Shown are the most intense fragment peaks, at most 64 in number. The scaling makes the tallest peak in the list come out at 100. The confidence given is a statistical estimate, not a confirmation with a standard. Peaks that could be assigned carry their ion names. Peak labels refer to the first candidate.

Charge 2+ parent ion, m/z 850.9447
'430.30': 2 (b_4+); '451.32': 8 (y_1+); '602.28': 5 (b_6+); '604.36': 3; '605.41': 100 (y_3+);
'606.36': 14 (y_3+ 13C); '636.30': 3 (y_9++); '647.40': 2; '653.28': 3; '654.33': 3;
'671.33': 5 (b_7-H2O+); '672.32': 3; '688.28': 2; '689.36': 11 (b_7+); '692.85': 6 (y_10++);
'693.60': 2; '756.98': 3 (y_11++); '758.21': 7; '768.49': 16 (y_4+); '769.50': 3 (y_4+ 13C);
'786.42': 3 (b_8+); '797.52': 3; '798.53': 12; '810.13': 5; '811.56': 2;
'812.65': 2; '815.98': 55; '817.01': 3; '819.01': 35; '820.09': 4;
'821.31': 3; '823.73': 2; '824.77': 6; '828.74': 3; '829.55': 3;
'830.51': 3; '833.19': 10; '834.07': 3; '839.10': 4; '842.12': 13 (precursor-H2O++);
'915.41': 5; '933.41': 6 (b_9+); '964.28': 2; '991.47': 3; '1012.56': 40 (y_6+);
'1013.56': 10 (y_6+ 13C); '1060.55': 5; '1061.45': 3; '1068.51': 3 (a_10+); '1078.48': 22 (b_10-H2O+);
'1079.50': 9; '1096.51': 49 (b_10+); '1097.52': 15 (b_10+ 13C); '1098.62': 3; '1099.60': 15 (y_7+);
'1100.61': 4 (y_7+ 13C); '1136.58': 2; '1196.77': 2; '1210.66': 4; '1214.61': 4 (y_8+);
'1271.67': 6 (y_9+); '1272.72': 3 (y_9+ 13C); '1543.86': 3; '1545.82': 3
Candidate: TSQLGDSPFYPGK(tmtpro), probability 99%
Elemental formula: C71[13C]7H118N16[15N]2O24
Calculated monoisotopic mass: 1699.8742 Da
Bond coverage: 10 of 12
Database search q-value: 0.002
Protein: Nuclear pore complex protein Nup153 (NUP153, P49790)
Residues: 251-263
Neutral mass: 1699.875 Da

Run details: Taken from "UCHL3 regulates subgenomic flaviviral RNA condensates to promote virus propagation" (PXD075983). Origin (species): Homo sapiens. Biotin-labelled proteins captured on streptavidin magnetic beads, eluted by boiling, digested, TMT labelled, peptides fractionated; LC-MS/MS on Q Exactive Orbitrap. Conditions of this sample: strain: HEK293; material: streptavidin pulldown of cell lysate; extract: biotinylated proteins (BASU proximity labelling, streptavidin enrichment); mixed conditions: ZIKV sfRNA-BoxB or control RNA motif, Zika virus or mock infection. Protease: trypsin. Note that the data were acquired on Q Exactive HF with CID fragmentation. Fragment masses are of low resolution, good to about 0.5 m/z.